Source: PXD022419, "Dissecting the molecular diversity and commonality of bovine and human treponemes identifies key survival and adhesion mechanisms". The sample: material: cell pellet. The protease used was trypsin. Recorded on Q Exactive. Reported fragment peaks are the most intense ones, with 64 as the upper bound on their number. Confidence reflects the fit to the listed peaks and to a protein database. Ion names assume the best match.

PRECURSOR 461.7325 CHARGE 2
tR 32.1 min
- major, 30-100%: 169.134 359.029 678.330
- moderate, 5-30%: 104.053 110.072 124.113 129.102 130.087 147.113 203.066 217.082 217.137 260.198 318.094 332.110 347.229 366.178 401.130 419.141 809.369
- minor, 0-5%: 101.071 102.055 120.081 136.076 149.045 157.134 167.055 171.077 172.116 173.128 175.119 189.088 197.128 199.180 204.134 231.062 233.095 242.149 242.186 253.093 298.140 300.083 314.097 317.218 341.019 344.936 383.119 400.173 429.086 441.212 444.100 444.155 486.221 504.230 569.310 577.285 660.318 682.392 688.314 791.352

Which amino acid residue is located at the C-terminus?
K (lysine).

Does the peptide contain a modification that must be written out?
No, none to report.

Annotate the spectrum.
ion	m/z
imm(M)	104.05
y1-H2O	129.10
y1-NH3	130.09
y1	147.11
a2	217.14
y2-H2O	242.19
y2	260.20
int. DDS-H2O	300.08
int. TDD-H2O	314.10
int. DDS	318.09
int. TDD	332.11
y3	347.23
int. TDDS	419.14
y5	577.29
y6-H2O	660.32
y6	678.33
y7-H2O	791.35
y7	809.37

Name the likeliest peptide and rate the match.
1. LMTDDSLK: almost certain

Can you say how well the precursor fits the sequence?
Calculated m/z 461.7311 implies an error of +2.9 ppm.

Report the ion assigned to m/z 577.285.
The peak at m/z 577.285 is assigned to y5, which represents the last 5 residues (DDSLK), charge 1+.

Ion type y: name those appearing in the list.
y1, y2, y3, y5, y6 and y7.

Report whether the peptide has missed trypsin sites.
No missed cleavages.